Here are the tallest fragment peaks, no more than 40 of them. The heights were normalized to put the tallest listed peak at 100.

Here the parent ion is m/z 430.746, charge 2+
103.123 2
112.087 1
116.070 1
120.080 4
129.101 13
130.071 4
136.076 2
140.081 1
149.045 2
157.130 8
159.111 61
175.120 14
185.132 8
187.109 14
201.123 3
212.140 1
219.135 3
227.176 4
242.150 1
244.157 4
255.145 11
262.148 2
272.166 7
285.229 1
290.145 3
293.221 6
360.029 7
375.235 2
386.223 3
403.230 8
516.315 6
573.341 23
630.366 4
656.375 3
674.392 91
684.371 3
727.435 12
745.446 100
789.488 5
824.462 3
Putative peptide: SVTGLIDR
How sure: 99%
Modifications: none
Intensity explained: 51%
Cleavages seen: 6 of 7
Precursor neutral mass: 859.477 Da
Order taken from the database: S1-V2
Fragment matches: 674.392 y6, 159.111 a2, 573.341 y5, 187.109 b2, 175.120 y1, 403.230 y3, 516.315 y4, 227.176 internal LI, 656.375 y6-H2O, 201.123 internal VT, 290.145 y2, 112.087 immonium R-NH3

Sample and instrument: Proteins were subjected to digestion with trypsin.